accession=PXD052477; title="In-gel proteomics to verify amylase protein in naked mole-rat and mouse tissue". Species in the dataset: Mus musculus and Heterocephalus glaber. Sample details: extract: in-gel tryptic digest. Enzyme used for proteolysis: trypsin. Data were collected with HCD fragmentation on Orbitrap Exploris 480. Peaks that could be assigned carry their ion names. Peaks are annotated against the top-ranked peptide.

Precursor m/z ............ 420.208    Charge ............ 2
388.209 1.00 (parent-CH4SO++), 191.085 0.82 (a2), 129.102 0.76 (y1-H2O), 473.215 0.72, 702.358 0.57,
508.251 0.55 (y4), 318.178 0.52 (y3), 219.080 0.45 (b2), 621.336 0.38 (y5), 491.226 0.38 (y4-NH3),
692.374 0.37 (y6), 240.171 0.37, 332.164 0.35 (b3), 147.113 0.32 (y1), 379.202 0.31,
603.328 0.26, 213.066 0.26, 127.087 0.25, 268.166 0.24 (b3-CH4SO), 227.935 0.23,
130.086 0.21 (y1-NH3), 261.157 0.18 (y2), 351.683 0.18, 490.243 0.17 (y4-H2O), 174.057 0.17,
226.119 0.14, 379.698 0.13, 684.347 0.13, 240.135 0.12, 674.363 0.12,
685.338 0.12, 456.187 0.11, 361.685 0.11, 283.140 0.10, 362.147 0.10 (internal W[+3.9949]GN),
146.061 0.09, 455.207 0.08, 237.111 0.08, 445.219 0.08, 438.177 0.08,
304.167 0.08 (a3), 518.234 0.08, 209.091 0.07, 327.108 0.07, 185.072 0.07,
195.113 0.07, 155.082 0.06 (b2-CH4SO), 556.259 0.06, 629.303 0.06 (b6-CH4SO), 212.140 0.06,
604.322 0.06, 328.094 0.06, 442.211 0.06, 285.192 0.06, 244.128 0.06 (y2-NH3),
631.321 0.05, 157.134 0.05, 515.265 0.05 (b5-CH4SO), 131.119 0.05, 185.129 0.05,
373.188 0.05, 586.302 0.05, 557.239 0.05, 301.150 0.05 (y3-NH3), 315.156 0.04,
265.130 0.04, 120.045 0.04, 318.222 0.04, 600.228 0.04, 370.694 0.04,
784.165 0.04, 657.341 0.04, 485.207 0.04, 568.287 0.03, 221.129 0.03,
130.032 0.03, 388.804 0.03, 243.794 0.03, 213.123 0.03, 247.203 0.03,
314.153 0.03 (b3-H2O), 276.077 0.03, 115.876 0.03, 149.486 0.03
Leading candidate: M[+15.9949]AIW[+3.9949]GNK
Estimated confidence: 90%
Theoretical neutral mass: 838.4007 Da; Explained intensity: 52%; Bonds covered: 6 of 6; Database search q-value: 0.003